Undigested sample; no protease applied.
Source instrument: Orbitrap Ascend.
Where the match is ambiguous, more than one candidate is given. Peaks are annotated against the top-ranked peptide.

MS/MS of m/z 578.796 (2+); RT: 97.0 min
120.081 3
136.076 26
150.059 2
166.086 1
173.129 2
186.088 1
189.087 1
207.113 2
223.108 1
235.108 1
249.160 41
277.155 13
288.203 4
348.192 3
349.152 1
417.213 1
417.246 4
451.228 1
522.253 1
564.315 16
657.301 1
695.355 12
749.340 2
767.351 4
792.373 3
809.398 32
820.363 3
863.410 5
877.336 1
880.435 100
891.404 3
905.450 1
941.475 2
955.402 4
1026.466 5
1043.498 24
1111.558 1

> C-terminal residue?
L/I, leucine or isoleucine.

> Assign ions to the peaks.
288.20  y2 +RL
417.25  y3 +E
564.32  y4 +F
695.36  y5 +M
809.40  y6 +N
880.44  y7 +A
1043.50  y8 +Y
522.25  y8++
277.16  b2 +LY
348.19  b3 +A
792.37  y6-NH3
863.41  y7-NH3
1026.47  y8-NH3
249.16  a2
186.09  internal AN
207.11  internal YA-CO
235.11  internal YA
349.15  internal YAN
120.08  immonium F
136.08  immonium Y

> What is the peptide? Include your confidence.
LYANMFERL
Confidence: 99%

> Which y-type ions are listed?
y2, y3, y4, y5, y6, y7 and y8.

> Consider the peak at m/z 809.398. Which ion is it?
The annotation at m/z 809.398 is y6, which stands for the last 6 residues (NMFERL), charge 1+.